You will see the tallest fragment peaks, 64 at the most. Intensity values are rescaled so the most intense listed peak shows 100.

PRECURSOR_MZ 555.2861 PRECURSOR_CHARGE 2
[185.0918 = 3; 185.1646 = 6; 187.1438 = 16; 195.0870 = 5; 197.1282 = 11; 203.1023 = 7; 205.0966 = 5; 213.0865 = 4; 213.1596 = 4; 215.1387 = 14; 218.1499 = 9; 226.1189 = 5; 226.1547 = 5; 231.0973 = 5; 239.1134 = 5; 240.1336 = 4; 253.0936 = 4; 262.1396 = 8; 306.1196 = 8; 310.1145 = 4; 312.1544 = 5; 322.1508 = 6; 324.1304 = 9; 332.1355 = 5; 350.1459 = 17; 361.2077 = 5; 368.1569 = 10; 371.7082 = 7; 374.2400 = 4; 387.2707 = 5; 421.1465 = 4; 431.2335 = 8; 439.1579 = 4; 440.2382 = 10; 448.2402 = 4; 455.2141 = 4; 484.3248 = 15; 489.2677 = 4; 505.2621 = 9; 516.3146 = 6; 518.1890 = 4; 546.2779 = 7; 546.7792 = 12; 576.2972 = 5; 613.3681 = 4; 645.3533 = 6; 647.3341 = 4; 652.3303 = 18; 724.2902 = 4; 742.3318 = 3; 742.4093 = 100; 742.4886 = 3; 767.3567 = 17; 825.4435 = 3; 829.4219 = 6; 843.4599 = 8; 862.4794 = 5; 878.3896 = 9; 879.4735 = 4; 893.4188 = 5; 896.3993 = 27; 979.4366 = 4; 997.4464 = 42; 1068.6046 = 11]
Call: ETHPEEVIR
Probability correct: 0.90
Close rivals: nothing close
Bond coverage: 5 of 8
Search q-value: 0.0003
Protein: Polymerase/histidinol phosphatase N-terminal domain-containing protein (CT0328, Q8KFJ8)
Protein positions: 181-189
Organism: Chlorobaculum tepidum
Measured neutral mass: 1108.558 Da
Termini: one end was not made by the enzyme
Matched peaks:
203.1023 a2
213.0865 b2-H2O
231.0973 b2
350.1459 b3-H2O
368.1569 b3
371.7082 y6 2+
387.2707 y3
431.2335 y7-H2O 2+
440.2382 y7 2+
455.2141 int. PEEV
516.3146 y4
546.2779 p-H2O 2+
645.3533 y5
742.4093 y6
879.4735 y7

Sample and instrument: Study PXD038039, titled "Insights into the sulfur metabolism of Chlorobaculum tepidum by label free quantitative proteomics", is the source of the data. Organism(s): Chlorobaculum tepidum TLS. Sample details: material: whole cell lysate; time: 40 hours post incubation. Digestion enzyme: trypsin. Fragmentation type: HCD.